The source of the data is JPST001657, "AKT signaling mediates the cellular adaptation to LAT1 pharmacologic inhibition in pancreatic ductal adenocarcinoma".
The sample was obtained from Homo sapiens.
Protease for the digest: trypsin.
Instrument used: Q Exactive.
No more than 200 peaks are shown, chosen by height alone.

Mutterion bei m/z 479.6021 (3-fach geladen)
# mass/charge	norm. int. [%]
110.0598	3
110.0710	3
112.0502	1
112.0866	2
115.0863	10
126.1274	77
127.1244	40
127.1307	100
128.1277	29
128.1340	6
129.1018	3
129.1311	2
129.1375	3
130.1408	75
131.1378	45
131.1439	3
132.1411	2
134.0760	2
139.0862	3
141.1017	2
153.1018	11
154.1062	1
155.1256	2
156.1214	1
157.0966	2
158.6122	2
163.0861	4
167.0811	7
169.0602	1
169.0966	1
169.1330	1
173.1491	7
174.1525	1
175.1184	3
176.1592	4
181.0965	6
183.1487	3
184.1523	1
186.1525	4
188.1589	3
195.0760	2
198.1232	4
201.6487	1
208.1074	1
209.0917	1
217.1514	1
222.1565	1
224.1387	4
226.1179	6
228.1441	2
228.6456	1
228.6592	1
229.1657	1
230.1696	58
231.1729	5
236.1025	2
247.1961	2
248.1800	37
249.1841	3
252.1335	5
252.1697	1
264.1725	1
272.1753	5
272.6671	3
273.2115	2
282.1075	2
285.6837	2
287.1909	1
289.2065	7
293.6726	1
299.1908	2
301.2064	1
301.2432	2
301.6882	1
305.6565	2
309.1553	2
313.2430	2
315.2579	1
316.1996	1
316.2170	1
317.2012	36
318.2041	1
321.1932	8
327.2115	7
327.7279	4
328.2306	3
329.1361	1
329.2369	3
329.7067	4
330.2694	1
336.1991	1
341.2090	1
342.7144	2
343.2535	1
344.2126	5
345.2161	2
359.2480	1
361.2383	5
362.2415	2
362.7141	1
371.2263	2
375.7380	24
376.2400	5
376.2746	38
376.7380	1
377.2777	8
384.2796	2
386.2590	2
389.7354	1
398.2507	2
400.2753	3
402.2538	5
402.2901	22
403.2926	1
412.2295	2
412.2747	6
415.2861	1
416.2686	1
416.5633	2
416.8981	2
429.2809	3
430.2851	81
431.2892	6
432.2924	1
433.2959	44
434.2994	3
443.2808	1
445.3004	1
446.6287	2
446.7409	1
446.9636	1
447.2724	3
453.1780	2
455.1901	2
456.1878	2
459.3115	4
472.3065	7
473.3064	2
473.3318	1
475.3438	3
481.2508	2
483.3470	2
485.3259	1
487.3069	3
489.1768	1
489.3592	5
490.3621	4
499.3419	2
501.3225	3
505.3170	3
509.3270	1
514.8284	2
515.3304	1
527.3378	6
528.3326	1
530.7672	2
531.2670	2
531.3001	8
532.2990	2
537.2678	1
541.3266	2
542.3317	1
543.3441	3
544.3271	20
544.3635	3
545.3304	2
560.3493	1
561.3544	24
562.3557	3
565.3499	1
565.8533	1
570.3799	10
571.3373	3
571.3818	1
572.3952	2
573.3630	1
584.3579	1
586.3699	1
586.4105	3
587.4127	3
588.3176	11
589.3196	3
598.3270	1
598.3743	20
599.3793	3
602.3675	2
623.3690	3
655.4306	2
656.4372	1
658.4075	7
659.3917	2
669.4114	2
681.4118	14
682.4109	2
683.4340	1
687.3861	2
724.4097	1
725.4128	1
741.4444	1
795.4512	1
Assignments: 376.2746 = y1 +K[TMT6plex] | 433.2959 = y2 +G | 217.1514 = y2^2 | 561.3544 = y3 +Q | 658.4075 = y4 +P | 329.7067 = y4^2 | 317.2012 = b1 +[TMT6plex]-S | 430.2851 = b2 +L | 527.3378 = b3 +P | 598.3743 = b4 +A | 359.2480 = y1-NH3 | 415.2861 = y2-H2O | 416.2686 = y2-NH3 | 543.3441 = y3-H2O | 544.3271 = y3-NH3 | 272.6671 = y3-NH3^2 | 321.1932 = y4-NH3^2 | 741.4444 = y5-H3PO4 | 371.2263 = y5-H3PO4^2 | 412.2747 = b2-H2O | 509.3270 = b3-H2O | 681.4118 = b5-H3PO4 | 289.2065 = a1 | 402.2901 = a2 | 499.3419 = a3 | 570.3799 = a4 | 141.1017 = internal PA-CO | 169.0966 = internal PA | 198.1232 = internal PQ-CO | 226.1179 = internal PQ | 230.1696 = cleaved tag | 126.1274 = reporter | 127.1244 = reporter | 127.1307 = reporter | 128.1277 = reporter | 128.1340 = reporter | 129.1311 = reporter | 129.1375 = reporter | 130.1408 = reporter | 131.1378 = reporter | 131.1439 = reporter | 132.1411 = reporter M+1 | 231.1729 = cleaved tag M+1 | 318.2041 = b1 M+1 | 377.2777 = y1 M+1 | 403.2926 = a2 M+1 | 431.2892 = b2 M+1 | 432.2924 = b2 M+2 | 434.2994 = y2 M+1 | 545.3304 = y3-NH3 M+1 | 562.3557 = y3 M+1 | 571.3818 = a4 M+1 | 599.3793 = b4 M+1 | 682.4109 = b5-H3PO4 M+1
Peptide candidates:
1. [TMT6plex]-SLPAT[Phospho]PQGK[TMT6plex] [confident]
Calculated monoisotopic mass: 1435.7842 Da
Intensity explained: 68%
Bond coverage: 8 of 8
Protein match: Chromatin assembly factor 1 subunit A (CHAF1A, Q13111)